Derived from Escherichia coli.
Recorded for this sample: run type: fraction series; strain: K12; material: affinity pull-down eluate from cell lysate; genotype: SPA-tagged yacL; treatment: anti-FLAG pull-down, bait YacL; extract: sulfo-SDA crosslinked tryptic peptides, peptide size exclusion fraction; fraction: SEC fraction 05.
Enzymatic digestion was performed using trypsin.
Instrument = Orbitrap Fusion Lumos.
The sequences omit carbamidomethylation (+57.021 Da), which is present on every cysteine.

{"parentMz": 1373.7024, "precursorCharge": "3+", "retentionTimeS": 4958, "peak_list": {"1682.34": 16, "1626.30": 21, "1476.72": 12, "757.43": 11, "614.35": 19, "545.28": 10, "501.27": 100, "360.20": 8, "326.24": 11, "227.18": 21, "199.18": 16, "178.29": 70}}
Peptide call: LLVM[+15.9949]GGGIIGLEMGTVYHALGSQIDVVEM[+15.9949]FDQVIPAADK
Reliability: 30%
Other candidates: LLVM[+15.9949]GGGIIGLEM[+15.9949]GTVYHALGSQIDVVEMFDQVIPAADK, probability 25%; another sequence or form, probability 45%
Ions assigned, assuming the first: 501.27 (y5), 614.35 (y6), 227.18 (b2), 326.24 (b3), 757.43 (b8), 199.18 (a2), 360.20 (int LVM[+15.9949])